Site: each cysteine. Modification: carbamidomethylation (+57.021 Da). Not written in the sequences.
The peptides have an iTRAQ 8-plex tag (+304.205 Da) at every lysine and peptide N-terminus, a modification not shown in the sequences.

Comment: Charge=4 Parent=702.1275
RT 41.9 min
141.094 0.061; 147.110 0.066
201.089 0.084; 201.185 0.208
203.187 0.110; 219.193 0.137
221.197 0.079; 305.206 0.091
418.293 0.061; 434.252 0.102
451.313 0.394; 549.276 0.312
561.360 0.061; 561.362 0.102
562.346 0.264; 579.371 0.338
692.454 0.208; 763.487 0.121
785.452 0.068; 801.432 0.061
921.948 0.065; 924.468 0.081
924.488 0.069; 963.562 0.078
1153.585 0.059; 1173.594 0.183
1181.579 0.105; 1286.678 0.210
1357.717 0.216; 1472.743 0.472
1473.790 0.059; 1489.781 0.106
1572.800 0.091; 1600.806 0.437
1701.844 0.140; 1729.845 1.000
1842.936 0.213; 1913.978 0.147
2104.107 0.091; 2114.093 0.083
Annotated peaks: b1+ 434.252, y1+ 451.313, b2+ 549.276, y2-H2O+ 561.362, y2-NH3+ 562.346, y2+ 579.371, y3+ 692.454, y4+ 763.487, b4-NH3+ 801.432, y6+ 963.562, b7+ 1173.594, b8+ 1286.678, b9+ 1357.717, b10+ 1472.743, a11+ 1572.800, b11+ 1600.806, a12+ 1701.844, b12+ 1729.845, b13+ 1842.936, b14+ 1913.978
Peptide: EDIRPEEIADQELAEAIQK, secure, 99%
Mods: only the fixed ones
Molecular formula: C107[13C]14H201N31[15N]2O42
Theoretical neutral mass: 2804.5017 Da
Precursor error: -7.4 ppm
Explained intensity: 74%
Backbone bonds with an ion: 14 of 18
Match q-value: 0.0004
Species: Mus musculus
Observed mass: 2804.481 Da
Order not shown by the fragments: I3-E7

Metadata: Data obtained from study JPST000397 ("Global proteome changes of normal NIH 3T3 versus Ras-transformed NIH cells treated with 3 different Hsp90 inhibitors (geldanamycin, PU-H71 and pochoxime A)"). Organism: Mus musculus. The sample: material: cultured fibroblast cells; time: 24 h treatment; medium: DMEM with 10% fetal bovine serum; mixed in run: normal NIH-3T3 and Ras-transformed NIH-3T3 cells treated with vehicle (DMSO), geldanamycin, PU-H71 or pochoxime A. Proteins were cut into peptides with trypsin. Tandem mass spectra were obtained on TripleTOF 5600.